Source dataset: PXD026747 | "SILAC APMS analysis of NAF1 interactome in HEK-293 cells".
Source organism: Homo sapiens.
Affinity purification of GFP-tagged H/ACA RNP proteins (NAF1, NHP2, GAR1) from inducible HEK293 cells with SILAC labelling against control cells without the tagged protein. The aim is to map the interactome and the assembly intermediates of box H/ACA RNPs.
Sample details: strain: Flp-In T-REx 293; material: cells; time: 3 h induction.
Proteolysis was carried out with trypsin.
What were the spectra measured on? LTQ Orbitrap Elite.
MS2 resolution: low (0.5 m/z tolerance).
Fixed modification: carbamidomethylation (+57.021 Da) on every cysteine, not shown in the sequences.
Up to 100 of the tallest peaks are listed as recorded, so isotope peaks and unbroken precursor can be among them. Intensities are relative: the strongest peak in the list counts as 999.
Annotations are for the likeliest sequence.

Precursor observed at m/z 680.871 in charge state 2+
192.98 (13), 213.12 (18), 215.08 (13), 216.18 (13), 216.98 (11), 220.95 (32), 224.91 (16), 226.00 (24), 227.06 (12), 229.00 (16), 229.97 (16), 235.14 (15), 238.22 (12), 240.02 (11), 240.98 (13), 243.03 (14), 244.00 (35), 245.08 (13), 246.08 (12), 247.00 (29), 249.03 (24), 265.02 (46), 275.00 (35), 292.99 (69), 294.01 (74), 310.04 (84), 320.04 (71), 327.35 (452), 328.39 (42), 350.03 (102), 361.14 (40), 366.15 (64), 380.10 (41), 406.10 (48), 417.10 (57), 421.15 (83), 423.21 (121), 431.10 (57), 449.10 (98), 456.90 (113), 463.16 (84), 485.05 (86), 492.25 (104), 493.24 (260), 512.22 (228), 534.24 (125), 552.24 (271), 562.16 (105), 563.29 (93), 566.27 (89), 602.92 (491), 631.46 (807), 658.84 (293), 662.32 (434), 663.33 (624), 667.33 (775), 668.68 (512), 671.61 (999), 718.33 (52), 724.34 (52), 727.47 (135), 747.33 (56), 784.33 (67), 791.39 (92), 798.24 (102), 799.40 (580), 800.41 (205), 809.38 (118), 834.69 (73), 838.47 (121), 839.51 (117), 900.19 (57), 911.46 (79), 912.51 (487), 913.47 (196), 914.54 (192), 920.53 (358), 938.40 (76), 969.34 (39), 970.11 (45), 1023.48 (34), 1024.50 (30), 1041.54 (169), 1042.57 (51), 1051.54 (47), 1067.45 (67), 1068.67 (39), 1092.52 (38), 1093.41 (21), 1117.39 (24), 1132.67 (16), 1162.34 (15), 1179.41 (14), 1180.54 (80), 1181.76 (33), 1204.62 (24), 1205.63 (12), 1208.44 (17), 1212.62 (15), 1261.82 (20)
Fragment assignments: y2 310.04 | y3 423.21 | y4 552.24 | y5 667.33 | y6 799.40 | y7 912.51 | y7^2+ 456.90 | y8 1041.54 | y9 1204.62 | y9^2+ 602.92 | y10^2+ 631.46 | b3 320.04 | b4 449.10 | b5 562.16 | b7 809.38 | b8 938.40 | b9 1051.54 | b10 1180.54 | y3-NH3 406.10 | y8-H2O^2+ 512.22 | b4-H2O 431.10 | b7-H2O 791.39 | a4 421.15 | y4-H2O or a5 534.24 | prec-H2O^2+ 671.61 | y6 M+1 800.41 | y7 M+1 913.47 | y8 M+1 1042.57 | y9 M+1 1205.63
Possible peptides:
#1 VGYELK(+4)DEIER(+6) 99%
Elemental formula: C53[13C]6H91[2H]4N15O21; Cleavages seen: 10 of 10; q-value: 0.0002; From protein: U4/U6 small nuclear ribonucleoprotein Prp31 (PRPF31, Q8WWY3); Protein positions: 316-326; Precursor neutral mass: 1359.727 Da; Order taken from the database: none